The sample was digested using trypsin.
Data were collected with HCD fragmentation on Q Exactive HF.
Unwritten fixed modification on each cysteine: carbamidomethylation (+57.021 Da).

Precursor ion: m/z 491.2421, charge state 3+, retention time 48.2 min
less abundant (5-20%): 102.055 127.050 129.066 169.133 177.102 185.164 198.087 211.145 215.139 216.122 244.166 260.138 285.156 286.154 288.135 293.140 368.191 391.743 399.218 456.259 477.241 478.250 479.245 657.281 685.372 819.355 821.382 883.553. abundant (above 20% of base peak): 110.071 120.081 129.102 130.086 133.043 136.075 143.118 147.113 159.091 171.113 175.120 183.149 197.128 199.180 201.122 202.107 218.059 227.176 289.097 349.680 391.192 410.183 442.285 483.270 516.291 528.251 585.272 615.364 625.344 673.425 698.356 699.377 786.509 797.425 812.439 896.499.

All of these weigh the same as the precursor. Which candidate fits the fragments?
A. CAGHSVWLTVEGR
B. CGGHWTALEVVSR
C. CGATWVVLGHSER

Choice C, CGATWVVLGHSER.

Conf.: 0.99
Fragment assignments: imm. E (102.055), imm. H (110.071), a_1+ (133.043), imm. W (159.091), y_1+ (175.120), b_2+ (218.059), y_2-H2O+ (286.154), b_3+ (289.097), y_5++ (293.140), y_6++ (349.680), y_3+ (391.192), y_7++ (399.218), y_4+ (528.251), y_5+ (585.272), b_6-H2O+ (657.281), y_6+ (698.356), y_7+ (797.425), y_8+ (896.499)